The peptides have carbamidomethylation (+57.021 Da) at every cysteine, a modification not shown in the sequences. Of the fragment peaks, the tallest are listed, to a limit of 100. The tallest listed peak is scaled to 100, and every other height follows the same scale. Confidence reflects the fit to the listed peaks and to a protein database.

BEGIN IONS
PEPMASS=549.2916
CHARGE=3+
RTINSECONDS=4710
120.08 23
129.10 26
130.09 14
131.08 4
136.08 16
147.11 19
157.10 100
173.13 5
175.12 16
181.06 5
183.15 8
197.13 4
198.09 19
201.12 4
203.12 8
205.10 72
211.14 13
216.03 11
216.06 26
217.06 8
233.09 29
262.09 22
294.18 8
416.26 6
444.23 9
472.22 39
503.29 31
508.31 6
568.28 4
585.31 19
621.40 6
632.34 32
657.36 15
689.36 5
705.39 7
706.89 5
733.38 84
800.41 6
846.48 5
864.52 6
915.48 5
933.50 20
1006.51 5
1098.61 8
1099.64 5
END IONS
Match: M[Oxidation]NPLIQSLTESQLR
Conf.: 0.99
Could also be: -
Calculated mass: 1644.8505 Da
Bonds covered: 10 of 13
Protein: Large ribosomal subunit protein bL19 (rplS, Q8DTP5)
Protein positions: 1-14
Precursor neutral mass: 1644.853 Da
Residues the ladder does not order: M1-N2, P3-L4, Q12-L13
Fragment matches:
mz,ion
175.12,y1
198.09,b2-CH4SO
262.09,b2
416.26,y3
444.23,a4
472.22,b4
503.29,y4
568.28,b5-NH3
585.31,b5
632.34,y5
733.38,y6
800.41,b7
846.48,y7
915.48,y8-H2O
933.50,y8

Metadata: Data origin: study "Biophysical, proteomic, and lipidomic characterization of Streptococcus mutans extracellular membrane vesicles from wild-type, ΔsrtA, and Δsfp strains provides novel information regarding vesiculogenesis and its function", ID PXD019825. This sample is of Streptococcus mutans serotype C origin. Sample details: material: cytoplasmic membrane; medium: Terleckyj defined medium; genotype: sfp deletion. Protein cleavage by trypsin. Recorded on Q Exactive HF.